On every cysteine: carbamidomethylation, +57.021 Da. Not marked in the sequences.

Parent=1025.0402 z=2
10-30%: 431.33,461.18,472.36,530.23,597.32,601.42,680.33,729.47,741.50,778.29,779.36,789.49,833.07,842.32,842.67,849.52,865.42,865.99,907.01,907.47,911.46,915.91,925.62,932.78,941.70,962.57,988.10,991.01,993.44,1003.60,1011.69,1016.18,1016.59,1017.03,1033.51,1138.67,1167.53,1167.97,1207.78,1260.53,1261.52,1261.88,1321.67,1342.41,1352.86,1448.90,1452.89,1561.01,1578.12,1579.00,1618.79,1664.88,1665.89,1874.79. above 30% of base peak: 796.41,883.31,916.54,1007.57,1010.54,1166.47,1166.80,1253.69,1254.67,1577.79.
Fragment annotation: 431.33: y(3) +QQR; 530.23: y(4) +V; 601.42: y(5) +A; 729.47: y(6) +Q; 842.67: y(7) +L; 941.70: y(8) +V; 1166.80: y(10) +PQ; 1253.69: y(11) +S; 1352.86: y(12) +V; 1577.79: y(14) +PQ; 789.49: y(14)^2+; 1664.88: y(15) +S; 833.07: y(15)^2+; 925.62: y(17)^2+ +GQ; 472.36: b(5); 796.41: b(8) +PQV; 883.31: b(9) +S; 1207.78: b(12) +PQV; 1448.90: b(14) +LQ; 1618.79: b(16) +AV; 1874.79: b(18) +QQ; 916.54: y(17)-H2O^2+; 680.33: b(7)-NH3; 778.29: b(8)-H2O; 779.36: b(8)-NH3; 865.42: b(9)-H2O; 962.57: b(10)-H2O; 1016.18: p-H2O^2+; 1254.67: y(11) isotope; 1665.89: y(15) isotope
Hits: {"AQGQSPQVSPQVLQAVQQR": "confident"}
Monoisotopic mass: 2048.0763 Da
Precursor mass error: -5.1 ppm
Intensity explained: 57%
Source protein: Uncharacterized protein (AB1Y20_010973, A0AB34IP25)
Taxon: Prymnesium parvum
Precursor neutral mass: 2048.066 Da
Residues the ladder does not order: A1-Q2, G3-Q4, P6-Q7, P10-Q11

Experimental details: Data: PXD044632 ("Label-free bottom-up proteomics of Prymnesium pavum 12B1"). Source species: Prymnesium parvum. Conditions of this sample: strain: 12B1; material: lyophilized cell pellet; extract: tryptic peptides (urea/SDS lysate). Enzymatic digestion was performed using trypsin. Precursors were fragmented using CID; instrument: Orbitrap Fusion. Fragment masses are of low resolution, good to about 0.5 m/z.